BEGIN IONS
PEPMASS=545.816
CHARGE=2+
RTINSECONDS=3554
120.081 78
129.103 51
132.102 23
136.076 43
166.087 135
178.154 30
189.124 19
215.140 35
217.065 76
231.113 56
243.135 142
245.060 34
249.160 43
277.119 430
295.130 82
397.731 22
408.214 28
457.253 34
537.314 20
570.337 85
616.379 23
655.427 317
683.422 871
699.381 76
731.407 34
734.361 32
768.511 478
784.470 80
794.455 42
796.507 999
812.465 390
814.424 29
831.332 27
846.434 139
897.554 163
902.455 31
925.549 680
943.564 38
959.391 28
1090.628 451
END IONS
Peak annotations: 166.087 y1 +F | 295.130 y2 +E | 408.214 y3 +I | 457.253 b4 | 570.337 b5 +L | 683.422 b6 +I | 796.507 b7 +I | 925.549 b8 +E | 277.119 y2-H2O | 731.407 y6-H2O | 655.427 a6 | 768.511 a7 | 897.554 a8 | 1090.628 precursor | 215.140 internal-IE-CO | 243.135 internal-IE | 120.081 immonium F
Match: KRGDLIIEF [0.99]
PTMs: none | Theoretical neutral mass: 1089.6182 Da | Intensity explained: 79% | Bonds covered: 5 of 8 | Species: Homo sapiens | Precursor neutral mass: 1089.617 Da

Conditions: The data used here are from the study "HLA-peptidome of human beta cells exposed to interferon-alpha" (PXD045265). Sampled organism(s): Homo sapiens. Immunopeptidomics of the human ECN90 beta-cell line, resting or exposed to interferon-alpha, to see how the cytokine changes the HLA class I peptide repertoire. Only interferon-alpha-treated runs are present in this subset, with biological replicates split into odd and even HPLC fractions. Conditions of this sample: strain: ECN90 beta-cell line; material: pancreatic beta cells; treatment: interferon-alpha; fraction: odd HPLC fractions pool. Proteolytic digestion was not part of the sample preparation. The spectra were recorded on Q Exactive HF.